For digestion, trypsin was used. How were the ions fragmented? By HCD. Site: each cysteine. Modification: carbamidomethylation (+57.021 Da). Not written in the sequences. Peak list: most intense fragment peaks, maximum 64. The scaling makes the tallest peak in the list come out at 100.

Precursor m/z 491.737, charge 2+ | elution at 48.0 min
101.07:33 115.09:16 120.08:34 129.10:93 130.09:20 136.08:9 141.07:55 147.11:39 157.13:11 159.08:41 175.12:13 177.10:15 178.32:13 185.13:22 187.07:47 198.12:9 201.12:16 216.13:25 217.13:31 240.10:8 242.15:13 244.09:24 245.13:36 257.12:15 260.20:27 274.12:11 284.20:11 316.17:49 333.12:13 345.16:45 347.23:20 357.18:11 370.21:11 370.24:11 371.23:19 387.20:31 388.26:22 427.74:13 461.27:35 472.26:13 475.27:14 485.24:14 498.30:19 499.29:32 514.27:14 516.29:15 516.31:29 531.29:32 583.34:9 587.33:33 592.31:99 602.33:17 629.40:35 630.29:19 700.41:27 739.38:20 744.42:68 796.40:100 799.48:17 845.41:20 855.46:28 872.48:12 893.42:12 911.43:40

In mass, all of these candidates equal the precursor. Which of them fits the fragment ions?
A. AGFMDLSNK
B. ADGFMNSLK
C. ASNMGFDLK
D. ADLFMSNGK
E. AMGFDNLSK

B, peptide ADGFMNSLK. Match counts for b and y ions: 3 for A, 10 for B, 4 for C, 4 for D and 4 for E.

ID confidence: high
Interpreted peaks:
y(1)	147.11
y(2)	260.20
y(3)	347.23
y(4)	461.27
y(5)	592.31
y(6)	739.38
y(7)	796.40
y(8)	911.43
b(2)	187.07
b(3)	244.09
y(1)-H2O	129.10
y(1)-NH3	130.09
y(8)-H2O	893.42
a(2)	159.08
internal MNS	333.12
imm. F	120.08
Probable second peptide in the scan: SKPFAAQDLQQLK [z=3] - b(2) 216.13, y(3) 388.26, y(4) 516.31, b(5) 531.29, b(6) 602.33, y(5) 629.40, y(6) 744.42, b(8) 845.41, y(7) 872.48